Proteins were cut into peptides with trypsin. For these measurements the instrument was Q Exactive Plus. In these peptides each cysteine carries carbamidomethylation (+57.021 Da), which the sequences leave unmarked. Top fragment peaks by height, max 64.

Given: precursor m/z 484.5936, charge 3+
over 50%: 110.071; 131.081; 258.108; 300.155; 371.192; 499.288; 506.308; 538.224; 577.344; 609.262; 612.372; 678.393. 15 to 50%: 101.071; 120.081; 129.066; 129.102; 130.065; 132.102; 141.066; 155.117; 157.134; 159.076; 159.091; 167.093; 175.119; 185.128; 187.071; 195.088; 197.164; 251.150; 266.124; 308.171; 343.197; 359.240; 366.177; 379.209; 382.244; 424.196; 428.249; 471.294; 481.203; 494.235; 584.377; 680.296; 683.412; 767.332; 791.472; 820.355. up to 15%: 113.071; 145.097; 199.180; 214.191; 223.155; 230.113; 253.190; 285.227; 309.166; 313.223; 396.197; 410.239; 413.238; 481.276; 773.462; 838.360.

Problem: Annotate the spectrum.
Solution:
a2	101.07
imm(F)	120.08
b2	129.07
imm(W)	159.09
y1	175.12
y3	359.24
y4	506.31
y5	577.34
y6	678.39
y7-H2O	773.46
y7	791.47

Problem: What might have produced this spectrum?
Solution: GASASTWLTAFALR, confident

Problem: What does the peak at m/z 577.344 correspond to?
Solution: Peak m/z 577.344 -> y5: the last 5 residues (AFALR), charge 1+.

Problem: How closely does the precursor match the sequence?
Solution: m/z (calc) = 484.5929; error = +1.4 ppm.

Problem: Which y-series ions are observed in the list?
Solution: y1, y3, y4, y5, y6 and y7.